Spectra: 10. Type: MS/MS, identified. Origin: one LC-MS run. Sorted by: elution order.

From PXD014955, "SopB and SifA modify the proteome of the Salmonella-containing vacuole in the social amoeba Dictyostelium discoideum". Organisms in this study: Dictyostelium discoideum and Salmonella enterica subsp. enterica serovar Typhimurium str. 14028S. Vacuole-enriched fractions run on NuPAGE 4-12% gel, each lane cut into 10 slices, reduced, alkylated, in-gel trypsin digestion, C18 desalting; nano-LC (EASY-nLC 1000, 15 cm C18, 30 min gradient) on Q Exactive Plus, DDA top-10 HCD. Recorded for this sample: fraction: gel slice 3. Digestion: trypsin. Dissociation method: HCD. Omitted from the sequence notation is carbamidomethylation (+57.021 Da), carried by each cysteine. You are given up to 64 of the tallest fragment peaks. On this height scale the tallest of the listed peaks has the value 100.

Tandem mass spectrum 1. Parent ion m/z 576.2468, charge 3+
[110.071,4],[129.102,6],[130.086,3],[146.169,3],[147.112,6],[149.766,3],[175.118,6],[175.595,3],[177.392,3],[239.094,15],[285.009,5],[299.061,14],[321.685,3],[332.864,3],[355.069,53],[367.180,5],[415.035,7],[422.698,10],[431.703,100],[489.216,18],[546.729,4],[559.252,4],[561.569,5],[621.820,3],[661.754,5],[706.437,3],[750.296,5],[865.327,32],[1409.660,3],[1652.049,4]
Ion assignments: 175.118: y1 +R, 367.180: y6++, 431.703: y7++ +E, 489.216: y8++ +D, 546.729: y9++ +D, 661.754: y11++ +DD, 750.296: b6, 865.327: b7 +D, 422.698: y7-H2O++
Assignment: TFRDDDDEREESGR
Chance of being right: 90%
Next best: n/a
Formula: C67H103N23O31
Monoisotopic mass: 1725.7190 Da
Explained intensity: 55%
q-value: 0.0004
Species: Dictyostelium discoideum
Residues the ladder does not order: T1-R3, R9-G13

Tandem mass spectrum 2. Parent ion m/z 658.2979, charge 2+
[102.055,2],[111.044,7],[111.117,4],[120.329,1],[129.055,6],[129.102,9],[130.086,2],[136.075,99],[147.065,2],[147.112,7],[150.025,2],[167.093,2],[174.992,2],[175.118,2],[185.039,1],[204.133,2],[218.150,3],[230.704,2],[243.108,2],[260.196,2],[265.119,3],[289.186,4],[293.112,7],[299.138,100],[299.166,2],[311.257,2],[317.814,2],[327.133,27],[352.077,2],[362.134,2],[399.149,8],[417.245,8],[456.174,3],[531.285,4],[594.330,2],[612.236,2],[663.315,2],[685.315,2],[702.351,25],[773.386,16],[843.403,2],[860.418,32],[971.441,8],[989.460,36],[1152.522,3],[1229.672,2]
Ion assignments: 147.112: y1 +K, 218.150: y2 +A, 289.186: y3 +A, 417.245: y5 +GA, 531.285: y6 +N, 702.351: y8 +GN, 773.386: y9 +A, 860.418: y10 +S, 989.460: y11 +E, 1152.522: y12 +Y, 327.133: b2 +YY, 456.174: b3 +E, 129.102: y1-H2O, 130.086: y1-NH3, 971.441: y11-H2O, 299.138: a2, 243.108: internal AGN, 265.119: internal YE-CO, 293.112: internal YE, 102.055: imm(E), 136.075: imm(Y)
Assignment: YYESAGNNGAAAK
Chance of being right: 99%
Next best: n/a
Formula: C56H82N16O21
Monoisotopic mass: 1314.5840 Da
Explained intensity: 87%
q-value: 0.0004
Species: Dictyostelium discoideum
Residues the ladder does not order: G6-N7, G9-A10

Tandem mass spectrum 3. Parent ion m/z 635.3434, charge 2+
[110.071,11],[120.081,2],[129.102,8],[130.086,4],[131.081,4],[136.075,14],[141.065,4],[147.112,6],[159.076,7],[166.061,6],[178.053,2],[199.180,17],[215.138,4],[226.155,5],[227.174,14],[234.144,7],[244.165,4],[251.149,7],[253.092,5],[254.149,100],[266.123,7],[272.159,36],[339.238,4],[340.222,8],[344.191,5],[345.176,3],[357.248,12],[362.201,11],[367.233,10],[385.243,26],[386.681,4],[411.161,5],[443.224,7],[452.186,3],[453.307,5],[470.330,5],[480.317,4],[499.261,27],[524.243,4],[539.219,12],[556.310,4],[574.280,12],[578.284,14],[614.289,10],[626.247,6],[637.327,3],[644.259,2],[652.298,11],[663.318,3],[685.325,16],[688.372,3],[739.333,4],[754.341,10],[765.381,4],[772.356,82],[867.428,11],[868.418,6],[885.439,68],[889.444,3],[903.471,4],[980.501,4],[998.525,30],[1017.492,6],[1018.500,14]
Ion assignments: 147.112: y1 +K, 234.144: y2 +S, 362.201: y3 +Q, 499.261: y4 +H, 614.289: y5 +D, 685.325: y6 +A, 772.356: y7 +S, 386.681: y7++, 885.439: y8 +L, 443.224: y8++, 998.525: y9 +L, 556.310: y10++ +I, 159.076: b2 +GT, 272.159: b3 +I, 385.243: b4 +L, 129.102: y1-H2O, 130.086: y1-NH3, 344.191: y3-H2O, 345.176: y3-NH3, 754.341: y7-H2O, 867.428: y8-H2O, 868.418: y8-NH3, 141.065: b2-H2O, 254.149: b3-H2O, 367.233: b4-H2O, 480.317: b5-H2O, 131.081: a2, 244.165: a3, 357.248: a4, 199.180: internal IL-CO, 215.138: internal TI, 227.174: internal IL, 253.092: internal DH, 266.123: internal HQ, 411.161: internal SADH, 452.186: internal ADHQ, 110.071: imm(H)
Assignment: GTILLSADHQSK
Chance of being right: 99%
Next best: n/a
Formula: C54H92N16O19
Monoisotopic mass: 1268.6725 Da
Explained intensity: 78%
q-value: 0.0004
Species: Dictyostelium discoideum
Residues the ladder does not order: G1-T2

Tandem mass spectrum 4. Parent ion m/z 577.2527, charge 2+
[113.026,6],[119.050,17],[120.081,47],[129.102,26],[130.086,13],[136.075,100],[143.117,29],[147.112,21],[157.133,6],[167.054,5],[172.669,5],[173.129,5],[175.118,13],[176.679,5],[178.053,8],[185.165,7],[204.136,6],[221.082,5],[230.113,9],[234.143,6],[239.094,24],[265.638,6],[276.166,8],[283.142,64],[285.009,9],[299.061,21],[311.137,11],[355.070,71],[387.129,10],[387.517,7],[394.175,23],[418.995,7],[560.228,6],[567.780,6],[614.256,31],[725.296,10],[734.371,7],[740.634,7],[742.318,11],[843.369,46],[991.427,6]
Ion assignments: 147.112: y1 +K, 234.143: y2 +S, 394.175: y3 +C, 614.256: y5 +GY, 742.318: y6 +Q, 843.369: y7 +T, 311.137: b2 +YF, 129.102: y1-H2O, 130.086: y1-NH3, 725.296: y6-NH3, 283.142: a2, 230.113: internal TQ, 120.081: imm(F), 136.075: imm(Y)
Assignment: YFTQGYCSK
Chance of being right: 99%
Next best: n/a
Formula: C52H72N12O16S
Monoisotopic mass: 1152.4910 Da
Explained intensity: 57%
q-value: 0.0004
Species: Dictyostelium discoideum
Residues the ladder does not order: Y1-F2, G5-Y6

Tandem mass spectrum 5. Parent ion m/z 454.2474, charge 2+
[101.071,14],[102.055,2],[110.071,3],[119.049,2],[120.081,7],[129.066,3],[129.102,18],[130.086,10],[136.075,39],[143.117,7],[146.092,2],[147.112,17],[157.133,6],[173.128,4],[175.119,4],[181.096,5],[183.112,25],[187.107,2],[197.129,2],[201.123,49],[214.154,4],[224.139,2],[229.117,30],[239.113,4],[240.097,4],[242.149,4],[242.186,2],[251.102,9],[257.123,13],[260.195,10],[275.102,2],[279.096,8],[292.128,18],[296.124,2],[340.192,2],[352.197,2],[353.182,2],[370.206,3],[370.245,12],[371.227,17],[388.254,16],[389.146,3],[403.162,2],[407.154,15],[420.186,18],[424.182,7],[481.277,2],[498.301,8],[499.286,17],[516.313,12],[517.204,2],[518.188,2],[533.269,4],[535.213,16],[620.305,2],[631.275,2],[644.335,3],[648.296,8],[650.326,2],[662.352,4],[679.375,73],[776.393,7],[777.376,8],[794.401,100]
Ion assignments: 147.112: y1 +K, 260.195: y2 +L, 388.254: y3 +Q, 516.313: y4 +Q, 679.375: y5 +Y, 340.192: y5++, 794.401: y6 +D, 229.117: b2 +ID, 648.296: b5 +YQQ, 129.102: y1-H2O, 130.086: y1-NH3, 242.186: y2-H2O, 370.245: y3-H2O, 371.227: y3-NH3, 498.301: y4-H2O, 499.286: y4-NH3, 662.352: y5-NH3, 776.393: y6-H2O, 777.376: y6-NH3, 631.275: b5-NH3, 201.123: a2, 620.305: a5, 214.154: internal QL-CO, 242.149: internal QL, 251.102: internal DY-CO, 257.123: internal QQ, 279.096: internal DY, 292.128: internal YQ, 370.206: internal QQL, 407.154: internal DYQ, 420.186: internal YQQ, 533.269: internal YQQL, 535.213: internal DYQQ, 101.071: imm(Q), 136.075: imm(Y)
Assignment: IDYQQLK
Chance of being right: 99%
Next best: n/a
Formula: C41H66N10O13
Monoisotopic mass: 906.4811 Da
Explained intensity: 84%
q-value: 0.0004
Species: Dictyostelium discoideum
Residues the ladder does not order: none

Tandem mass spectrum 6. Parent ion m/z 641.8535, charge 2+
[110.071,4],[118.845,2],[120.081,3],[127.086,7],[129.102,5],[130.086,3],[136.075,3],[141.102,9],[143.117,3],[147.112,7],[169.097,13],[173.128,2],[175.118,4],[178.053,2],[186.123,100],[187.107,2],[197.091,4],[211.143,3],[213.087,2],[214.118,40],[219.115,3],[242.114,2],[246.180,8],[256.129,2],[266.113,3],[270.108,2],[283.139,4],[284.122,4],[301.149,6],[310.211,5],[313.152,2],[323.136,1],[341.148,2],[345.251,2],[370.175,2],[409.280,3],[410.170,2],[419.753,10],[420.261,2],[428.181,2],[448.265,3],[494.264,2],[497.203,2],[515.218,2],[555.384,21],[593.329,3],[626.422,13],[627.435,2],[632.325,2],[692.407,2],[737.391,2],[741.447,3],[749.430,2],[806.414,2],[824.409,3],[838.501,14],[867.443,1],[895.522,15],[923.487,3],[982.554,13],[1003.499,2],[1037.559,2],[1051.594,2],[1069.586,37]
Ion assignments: 147.112: y1 +K, 246.180: y2 +V, 345.251: y3 +V, 555.384: y5 +PL, 626.422: y6 +A, 741.447: y7 +D, 838.501: y8 +P, 419.753: y8++, 895.522: y9 +G, 448.265: y9++, 982.554: y10 +S, 1069.586: y11 +S, 214.118: b2 +NV, 301.149: b3 +S, 129.102: y1-H2O, 130.086: y1-NH3, 197.091: b2-NH3, 283.139: b3-H2O, 284.122: b3-NH3, 370.175: b4-H2O, 428.181: b5-NH3, 186.123: a2, 141.102: internal AP-CO, 169.097: internal AP, 187.107: internal VS, 211.143: internal PL, 213.087: internal PD, 242.114: internal SGP, 270.108: internal GPD, 310.211: internal PLV, 409.280: internal PLVV, 593.329: internal PDAPLV
Assignment: NVSSGPDAPLVVK
Chance of being right: 99%
Next best: n/a
Formula: C56H95N15O19
Monoisotopic mass: 1281.6929 Da
Explained intensity: 83%
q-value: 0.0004
Species: Dictyostelium discoideum
Residues the ladder does not order: N1-V2, P9-L10

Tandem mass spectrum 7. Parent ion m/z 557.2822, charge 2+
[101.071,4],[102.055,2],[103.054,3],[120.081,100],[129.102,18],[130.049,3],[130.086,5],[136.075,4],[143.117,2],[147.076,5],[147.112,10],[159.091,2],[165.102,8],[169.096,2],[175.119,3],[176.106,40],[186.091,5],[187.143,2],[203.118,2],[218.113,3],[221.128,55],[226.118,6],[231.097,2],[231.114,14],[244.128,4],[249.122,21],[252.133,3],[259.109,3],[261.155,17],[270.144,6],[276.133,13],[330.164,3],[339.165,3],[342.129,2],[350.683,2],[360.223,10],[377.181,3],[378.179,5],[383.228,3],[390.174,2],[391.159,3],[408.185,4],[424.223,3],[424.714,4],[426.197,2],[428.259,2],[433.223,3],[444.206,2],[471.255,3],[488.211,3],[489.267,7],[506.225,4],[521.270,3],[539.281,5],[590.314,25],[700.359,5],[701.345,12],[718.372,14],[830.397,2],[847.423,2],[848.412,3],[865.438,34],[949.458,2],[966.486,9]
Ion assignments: 147.112: y1 +K, 261.155: y2 +N, 360.223: y3 +V, 489.267: y4 +E, 590.314: y5 +T, 718.372: y6 +Q, 865.438: y7 +F, 433.223: y7++, 966.486: y8 +T, 249.122: b2 +FT, 129.102: y1-H2O, 130.086: y1-NH3, 244.128: y2-NH3, 471.255: y4-H2O, 700.359: y6-H2O, 701.345: y6-NH3, 350.683: y6-H2O++, 847.423: y7-H2O, 848.412: y7-NH3, 424.714: y7-NH3++, 231.114: b2-H2O, 378.179: b3-H2O, 221.128: a2, 231.097: internal TE, 276.133: internal FQ, 330.164: internal TEV, 377.181: internal TFQ, 444.206: internal TEVN, 506.225: internal FQTE, 101.071: imm(Q), 102.055: imm(E), 120.081: imm(F)
Assignment: FTFQTEVNK
Chance of being right: 99%
Next best: n/a
Formula: C51H76N12O16
Monoisotopic mass: 1112.5502 Da
Explained intensity: 75%
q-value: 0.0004
Species: Dictyostelium discoideum
Residues the ladder does not order: none

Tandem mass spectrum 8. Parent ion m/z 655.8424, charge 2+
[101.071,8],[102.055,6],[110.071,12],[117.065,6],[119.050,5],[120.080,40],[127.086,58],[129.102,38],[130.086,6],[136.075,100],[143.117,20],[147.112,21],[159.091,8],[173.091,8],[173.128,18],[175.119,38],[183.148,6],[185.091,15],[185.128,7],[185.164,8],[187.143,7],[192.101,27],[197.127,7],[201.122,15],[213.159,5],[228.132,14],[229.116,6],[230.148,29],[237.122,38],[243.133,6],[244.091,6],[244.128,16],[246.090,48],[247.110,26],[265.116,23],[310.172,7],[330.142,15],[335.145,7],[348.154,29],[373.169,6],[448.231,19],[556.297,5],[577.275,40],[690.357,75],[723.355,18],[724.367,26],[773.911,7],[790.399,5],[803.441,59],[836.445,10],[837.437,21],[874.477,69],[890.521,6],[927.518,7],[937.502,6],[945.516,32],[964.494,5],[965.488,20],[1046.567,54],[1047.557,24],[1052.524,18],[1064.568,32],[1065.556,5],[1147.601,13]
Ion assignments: 175.119: y1 +R, 335.145: y2 +C, 448.231: y3 +L, 577.275: y4 +E, 690.357: y5 +L, 803.441: y6 +L, 874.477: y7 +A, 945.516: y8 +A, 1046.567: y9 +T, 1147.601: y10 +T, 265.116: b2 +YT, 247.110: b2-H2O, 348.154: b3-H2O, 237.122: a2, 173.091: internal TA, 185.128: internal AL, 243.133: internal LE, 244.128: internal TAA, 102.055: imm(E), 136.075: imm(Y)
Assignment: YTTAALLELCR
Chance of being right: 99%
Next best: n/a
Formula: C57H95N15O18S
Monoisotopic mass: 1309.6700 Da
Explained intensity: 49%
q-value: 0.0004
Species: Dictyostelium discoideum
Residues the ladder does not order: none

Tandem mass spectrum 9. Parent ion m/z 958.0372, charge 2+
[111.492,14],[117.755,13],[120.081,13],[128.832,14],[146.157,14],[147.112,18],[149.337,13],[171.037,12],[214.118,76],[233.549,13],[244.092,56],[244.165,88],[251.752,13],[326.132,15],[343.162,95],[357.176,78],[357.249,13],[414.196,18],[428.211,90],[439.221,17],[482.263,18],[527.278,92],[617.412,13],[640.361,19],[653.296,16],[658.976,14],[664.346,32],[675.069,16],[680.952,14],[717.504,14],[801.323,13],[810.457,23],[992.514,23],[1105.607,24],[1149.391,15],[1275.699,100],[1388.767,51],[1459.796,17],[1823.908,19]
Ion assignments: 147.112: y1 +K, 244.165: y2 +P, 357.249: y3 +L, 664.346: y5 +CF, 992.514: y8 +NTI, 1105.607: y9 +L, 1275.699: y11 +GL, 214.118: b2 +VN, 343.162: b3 +E, 527.278: b5 +LA, 640.361: b6 +I, 810.457: b8 +GL, 326.132: b3-NH3, 439.221: b4-NH3, 244.092: internal NE, 357.176: internal NEL, 428.211: internal NELA, 120.081: imm(F)
Assignment: VNELAIGLLNTICFLPK
Chance of being right: 99%
Next best: n/a
Formula: C88H147N21O24S
Monoisotopic mass: 1914.0649 Da
Explained intensity: 72%
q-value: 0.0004
Species: Dictyostelium discoideum
Residues the ladder does not order: V1-N2, L4-A5, G7-L8, N10-I12, C13-F14

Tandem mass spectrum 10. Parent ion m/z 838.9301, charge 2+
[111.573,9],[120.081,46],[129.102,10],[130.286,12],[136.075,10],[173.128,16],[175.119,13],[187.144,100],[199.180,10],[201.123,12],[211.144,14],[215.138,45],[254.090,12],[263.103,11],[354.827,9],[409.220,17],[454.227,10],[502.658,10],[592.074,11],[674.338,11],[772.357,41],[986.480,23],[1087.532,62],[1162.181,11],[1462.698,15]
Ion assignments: 175.119: y1 +R, 409.220: y3 +YA, 772.357: y6 +FTD, 986.480: y8 +TL, 1087.532: y9 +T, 1462.698: y12 +FDI, 215.138: b2 +TI, 187.144: a2, 120.081: imm(F), 136.075: imm(Y)
Assignment: TIFDITTLFTDYAR
Chance of being right: 90%
Next best: n/a
Formula: C78H117N17O24
Monoisotopic mass: 1675.8457 Da
Explained intensity: 69%
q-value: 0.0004
Species: Dictyostelium discoideum
Residues the ladder does not order: T1-I2, F3-I5, T7-L8, F9-D11, Y12-A13